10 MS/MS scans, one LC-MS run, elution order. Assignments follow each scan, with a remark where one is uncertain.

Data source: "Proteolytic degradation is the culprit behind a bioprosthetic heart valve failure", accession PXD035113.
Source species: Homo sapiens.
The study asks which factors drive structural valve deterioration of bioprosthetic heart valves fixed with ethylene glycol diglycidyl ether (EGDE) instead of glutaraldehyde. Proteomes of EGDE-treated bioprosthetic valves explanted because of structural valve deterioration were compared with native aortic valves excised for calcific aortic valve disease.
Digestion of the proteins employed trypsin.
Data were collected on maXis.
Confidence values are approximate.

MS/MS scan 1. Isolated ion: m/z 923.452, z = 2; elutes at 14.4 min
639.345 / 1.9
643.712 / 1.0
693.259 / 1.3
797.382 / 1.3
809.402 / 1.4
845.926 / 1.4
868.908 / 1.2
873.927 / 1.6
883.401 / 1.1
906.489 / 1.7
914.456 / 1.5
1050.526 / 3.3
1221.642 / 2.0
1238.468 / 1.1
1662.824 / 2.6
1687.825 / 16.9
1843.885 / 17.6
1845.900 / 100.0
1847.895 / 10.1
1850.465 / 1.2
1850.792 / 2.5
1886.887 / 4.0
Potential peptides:
1) TGP[+15.9949]P[+15.9949]GPSGISGPP[+15.9949]GPP[+15.9949]GPAGK - very weak, 15%
2) TGPP[+15.9949]GP[+15.9949]SGISGPP[+15.9949]GPP[+15.9949]GPAGK - very weak, 15%
3) another sequence or form - moderate, 70%
Observed mass: 1844.889 Da
Identified fragments, assuming the first: y7 639.345, y9 809.402, b10 883.401, precursor-H2O 2+ 914.456, y12 1050.526, y19 1687.825, precursor 1845.900

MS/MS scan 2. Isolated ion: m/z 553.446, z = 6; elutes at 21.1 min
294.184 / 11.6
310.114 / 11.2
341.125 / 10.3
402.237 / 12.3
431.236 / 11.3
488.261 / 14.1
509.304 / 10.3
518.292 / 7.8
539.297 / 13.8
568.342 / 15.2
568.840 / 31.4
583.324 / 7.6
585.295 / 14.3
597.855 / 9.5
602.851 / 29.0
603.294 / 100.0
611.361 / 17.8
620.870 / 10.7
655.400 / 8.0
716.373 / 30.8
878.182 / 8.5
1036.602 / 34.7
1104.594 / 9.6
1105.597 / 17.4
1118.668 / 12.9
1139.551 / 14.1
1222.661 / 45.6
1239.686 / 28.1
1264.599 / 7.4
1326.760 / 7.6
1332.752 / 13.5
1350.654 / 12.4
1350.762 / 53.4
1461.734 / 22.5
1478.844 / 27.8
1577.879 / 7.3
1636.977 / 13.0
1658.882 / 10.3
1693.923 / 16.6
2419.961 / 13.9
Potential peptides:
1) KGHVLFRPTVSQQQSC[+57.0215]PTC[+57.0215]STSLLN[+0.9840]GHFK - strong, 90%
Bond coverage: 11 of 28
Species: Homo sapiens
Observed mass: 3314.632 Da
Order taken from the database: K1-T9, S11-Q12, Q14-S15, C16-T18, C19-L23, F28-K29
Identified fragments: y2 294.184, N[+0.9840]GH internal 310.114, y3 431.236, y4 488.261, b10 2+ 568.342, b11-H2O 2+ 602.851, y5 603.294, y6 716.373, b9 1036.602, b10-NH3 1118.668, y11 1264.599, b12-H2O 1332.752, b12 1350.762, b13 1478.844, b15 1693.923

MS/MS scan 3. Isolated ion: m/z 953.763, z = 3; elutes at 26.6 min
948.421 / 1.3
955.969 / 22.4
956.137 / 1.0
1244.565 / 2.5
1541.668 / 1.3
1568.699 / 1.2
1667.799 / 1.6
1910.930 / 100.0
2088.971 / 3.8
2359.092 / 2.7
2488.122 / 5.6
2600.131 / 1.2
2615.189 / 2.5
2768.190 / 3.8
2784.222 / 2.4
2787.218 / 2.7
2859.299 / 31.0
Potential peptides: not identified
Observed mass: 2858.267 Da

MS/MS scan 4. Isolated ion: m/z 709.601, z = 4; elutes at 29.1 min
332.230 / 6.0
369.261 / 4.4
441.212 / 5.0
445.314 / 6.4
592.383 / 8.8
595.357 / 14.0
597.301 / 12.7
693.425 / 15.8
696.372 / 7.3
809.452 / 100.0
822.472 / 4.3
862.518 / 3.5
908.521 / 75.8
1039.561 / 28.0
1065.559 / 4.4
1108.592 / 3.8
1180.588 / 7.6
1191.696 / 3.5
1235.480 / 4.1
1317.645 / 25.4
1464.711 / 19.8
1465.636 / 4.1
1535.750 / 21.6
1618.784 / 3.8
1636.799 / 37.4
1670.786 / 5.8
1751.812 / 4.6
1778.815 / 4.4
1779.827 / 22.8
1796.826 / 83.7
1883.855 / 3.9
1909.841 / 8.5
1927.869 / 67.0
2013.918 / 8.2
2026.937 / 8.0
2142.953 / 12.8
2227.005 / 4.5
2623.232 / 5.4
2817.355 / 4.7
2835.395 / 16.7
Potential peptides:
1) LVRPEVDVMC[+57.0215]TAFHDNEETFLK[+57.0215]K - moderate, 70%
2) LVRPEVDVMC[+57.0215]TAFHDNEETFLKK[+57.0215] - very weak, 5%
3) another sequence or form - very weak, 25%
Observed mass: 2834.375 Da
Identified fragments, assuming the first: y2 332.230, b3 369.261, y3 445.314, y4 592.383, b5 595.357, y5 693.425, b7 809.452, y6 822.472, b8 908.521, b9 1039.561, y8 1065.559, y9 1180.588, y10 1317.645, y11 1464.711, y12 1535.750, y13-H2O 1618.784, y13 1636.799, y14-H2O 1778.815, y14 1796.826, y15 1927.869, b17 2013.918, y16 2026.937, b18 2142.953, y21 2623.232, precursor 2835.395

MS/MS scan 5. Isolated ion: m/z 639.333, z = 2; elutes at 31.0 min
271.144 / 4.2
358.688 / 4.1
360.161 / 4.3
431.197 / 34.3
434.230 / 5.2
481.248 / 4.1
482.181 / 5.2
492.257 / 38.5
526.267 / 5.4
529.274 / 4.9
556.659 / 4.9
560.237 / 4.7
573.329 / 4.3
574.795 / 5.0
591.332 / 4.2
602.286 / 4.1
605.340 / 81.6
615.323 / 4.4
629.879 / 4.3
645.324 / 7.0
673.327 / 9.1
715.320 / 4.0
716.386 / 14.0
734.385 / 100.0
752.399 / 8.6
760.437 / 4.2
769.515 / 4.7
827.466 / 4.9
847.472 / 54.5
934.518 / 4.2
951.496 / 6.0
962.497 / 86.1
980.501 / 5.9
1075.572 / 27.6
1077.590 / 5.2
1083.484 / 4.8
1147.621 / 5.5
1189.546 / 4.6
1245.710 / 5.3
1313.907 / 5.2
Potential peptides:
1) MALDIEIAT[-18.0106]YR - strong, 85%
2) another sequence or form - very weak, 15%
Bond coverage: 6 of 10
Observed mass: 1276.651 Da
Order taken from the database: M1-A2, A8-R11
Identified fragments: y6-H2O 2+ 358.688, b4 431.197, y4 492.257, b5-H2O 526.267, y5 605.340, b6 673.327, y6 734.385, y7 847.472, y8 962.497, y9 1075.572

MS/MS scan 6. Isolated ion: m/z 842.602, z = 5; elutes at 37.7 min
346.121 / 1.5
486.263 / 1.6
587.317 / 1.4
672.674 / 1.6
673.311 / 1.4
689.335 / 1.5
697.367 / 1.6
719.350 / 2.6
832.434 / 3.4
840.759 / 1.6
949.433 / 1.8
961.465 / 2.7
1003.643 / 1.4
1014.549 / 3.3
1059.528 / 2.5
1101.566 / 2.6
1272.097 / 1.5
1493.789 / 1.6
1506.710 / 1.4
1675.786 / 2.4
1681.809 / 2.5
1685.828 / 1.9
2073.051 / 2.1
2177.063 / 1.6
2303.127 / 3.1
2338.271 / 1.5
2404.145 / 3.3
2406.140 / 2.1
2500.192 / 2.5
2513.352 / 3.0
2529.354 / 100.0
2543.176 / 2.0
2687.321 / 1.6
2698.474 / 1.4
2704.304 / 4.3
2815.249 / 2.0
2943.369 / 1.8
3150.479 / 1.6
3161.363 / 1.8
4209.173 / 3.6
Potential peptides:
1) YFAHSILTVSEEEWNTGQTYTC[+57.0215]VVAHEALPN[+0.9840]RVTER - very weak, 35%
2) another sequence or form - moderate, 65%
Observed mass: 4207.974 Da
Identified fragments: y4-H2O 486.263, y17 3+ 672.674, b12 2+ 689.335, y12 2+ 697.367, b6 719.350, b7 832.434, b9-H2O 1014.549, b10-H2O 1101.566, b13 1506.710, y22-NH3 2500.192, y25-H2O 2943.369

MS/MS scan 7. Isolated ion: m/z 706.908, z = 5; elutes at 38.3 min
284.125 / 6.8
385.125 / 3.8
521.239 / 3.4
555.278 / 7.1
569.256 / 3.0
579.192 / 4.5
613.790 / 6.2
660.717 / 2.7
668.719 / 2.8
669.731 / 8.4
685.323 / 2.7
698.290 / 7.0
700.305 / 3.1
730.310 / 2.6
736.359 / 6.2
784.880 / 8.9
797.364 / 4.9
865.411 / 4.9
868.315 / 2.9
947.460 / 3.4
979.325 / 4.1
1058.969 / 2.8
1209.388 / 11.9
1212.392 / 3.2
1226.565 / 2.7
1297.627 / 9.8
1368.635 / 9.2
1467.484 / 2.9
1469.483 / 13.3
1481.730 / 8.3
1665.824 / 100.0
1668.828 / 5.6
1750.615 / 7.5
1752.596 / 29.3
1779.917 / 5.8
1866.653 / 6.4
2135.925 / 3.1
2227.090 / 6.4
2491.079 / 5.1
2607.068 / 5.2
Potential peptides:
1) SHC[+57.0215]IAEVENDEM[+15.9949]PADLPSLAADFVESKDVC[+57.0215]K, carrying a calcium ion in place of two protons (+37.947 Da) at an undetermined site - strong, 85%
2) another sequence or form - very weak, 15%
Species: Homo sapiens
Observed mass: 3529.504 Da
Identified fragments: PAD internal 284.125, b3 385.125, y4 521.239, PSLAAD internal 555.278, b5 569.256, y10 2+ 613.790, b6 698.290, y6 736.359, y14 2+ 784.880, b7 797.364, y7 865.411, b15-NH3 2+ 868.315, y17 2+ 947.460, y10 1226.565, y11 1297.627, y12 1368.635, b12 1469.483, y13 1481.730, y15 1665.824, b15 1752.596, y22 2491.079

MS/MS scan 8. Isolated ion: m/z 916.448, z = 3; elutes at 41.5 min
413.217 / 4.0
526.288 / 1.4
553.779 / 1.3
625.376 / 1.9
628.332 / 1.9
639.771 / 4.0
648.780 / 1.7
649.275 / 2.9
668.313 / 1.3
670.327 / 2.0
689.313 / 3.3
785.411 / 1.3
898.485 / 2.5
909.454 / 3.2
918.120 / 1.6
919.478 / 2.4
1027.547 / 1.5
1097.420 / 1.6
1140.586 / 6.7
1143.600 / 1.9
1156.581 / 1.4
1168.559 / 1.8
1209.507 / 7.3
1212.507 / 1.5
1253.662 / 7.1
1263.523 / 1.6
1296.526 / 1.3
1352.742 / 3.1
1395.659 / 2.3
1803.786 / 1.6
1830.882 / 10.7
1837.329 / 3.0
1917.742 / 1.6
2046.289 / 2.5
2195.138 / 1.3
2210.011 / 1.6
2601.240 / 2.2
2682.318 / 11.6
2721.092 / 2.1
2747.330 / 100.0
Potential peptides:
1) [+57.0215]-RM[+15.9949]PC[+57.0215]AEDYLSVVLNQLC[+57.0215]VLHEK - weak, 45%
2) RM[+15.9949]PC[+57.0215]AE[+57.0215]DYLSVVLNQLC[+57.0215]VLHEK - very weak, 10%
3) RM[+15.9949]PC[+57.0215]AED[+57.0215]YLSVVLNQLC[+57.0215]VLHEK - very weak, 10%
4) RMP[+15.9949]C[+57.0215]AED[+57.0215]YLSVVLNQLC[+57.0215]VLHEK - very weak, 5%
5) another sequence or form - very weak, 30%
Observed mass: 2746.322 Da
Identified fragments, assuming the first: y3 413.217, y4 526.288, y5 625.376, b10-H2O 2+ 639.771, b10 2+ 648.780, b11-H2O 2+ 689.313, y6 785.411, y7 898.485, y9 1140.586, b9 1209.507, y10 1253.662, b10 1296.526, y11 1352.742, b21 2601.240, precursor 2747.330

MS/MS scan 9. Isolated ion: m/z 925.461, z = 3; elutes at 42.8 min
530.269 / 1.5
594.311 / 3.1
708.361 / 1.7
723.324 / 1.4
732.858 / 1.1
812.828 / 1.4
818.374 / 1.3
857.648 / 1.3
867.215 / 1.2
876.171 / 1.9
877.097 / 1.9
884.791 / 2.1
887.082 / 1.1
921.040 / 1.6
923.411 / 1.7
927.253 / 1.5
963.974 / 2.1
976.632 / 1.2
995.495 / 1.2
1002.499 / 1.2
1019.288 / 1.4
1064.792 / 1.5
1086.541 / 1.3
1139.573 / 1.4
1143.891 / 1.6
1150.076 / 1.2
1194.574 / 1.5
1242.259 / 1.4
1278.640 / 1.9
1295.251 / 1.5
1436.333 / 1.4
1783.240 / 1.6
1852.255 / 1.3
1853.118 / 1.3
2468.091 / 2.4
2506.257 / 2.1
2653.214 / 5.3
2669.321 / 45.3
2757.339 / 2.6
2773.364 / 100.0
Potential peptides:
1) SMGGKEDLIWELLNQAQEHFGKDK isolated at M+1 - very weak, 25%
2) SMGGKEDLIWELLN[+0.9840]QAQEHFGKDK - very weak, 10%
3) another sequence or form - moderate, 65%
Observed mass: 2773.361 Da (M+1 peak)
Identified fragments, assuming the first: y9 2+ 530.269, b8 818.374, y23-NH3 2669.321, precursor 2773.364

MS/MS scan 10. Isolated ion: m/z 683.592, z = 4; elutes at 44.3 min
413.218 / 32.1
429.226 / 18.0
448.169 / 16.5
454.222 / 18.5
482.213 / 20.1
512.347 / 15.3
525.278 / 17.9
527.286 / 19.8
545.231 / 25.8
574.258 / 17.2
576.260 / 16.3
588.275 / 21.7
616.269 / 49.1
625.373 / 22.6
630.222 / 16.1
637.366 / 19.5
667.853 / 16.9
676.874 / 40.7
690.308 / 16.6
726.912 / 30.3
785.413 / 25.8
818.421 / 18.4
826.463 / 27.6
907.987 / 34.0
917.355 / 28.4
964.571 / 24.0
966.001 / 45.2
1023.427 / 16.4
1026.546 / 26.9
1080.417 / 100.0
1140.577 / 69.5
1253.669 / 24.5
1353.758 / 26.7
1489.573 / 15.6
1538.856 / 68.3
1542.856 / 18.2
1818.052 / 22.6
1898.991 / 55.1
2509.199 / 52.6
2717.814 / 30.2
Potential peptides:
1) RMPC[+57.0215]AE[+57.0215]DYLSVVLNQLC[+57.0215]VLHEK - weak, 40%
2) RMPC[+57.0215]AED[+57.0215]YLSVVLNQLC[+57.0215]VLHEK - very weak, 35%
3) another sequence or form - very weak, 25%
Observed mass: 2730.339 Da
Identified fragments, assuming the first: y3 413.218, b4 545.231, a5 588.275, b5 616.269, y5 625.373, PC[+57.0215]AE[+57.0215]D internal 630.222, y11-H2O 2+ 667.853, y11 2+ 676.874, b11 2+ 690.308, y6 785.413, y14 2+ 826.463, y15 2+ 907.987, b7 917.355, y8 1026.546, b8 1080.417, y9 1140.577, y10 1253.669, y13 1538.856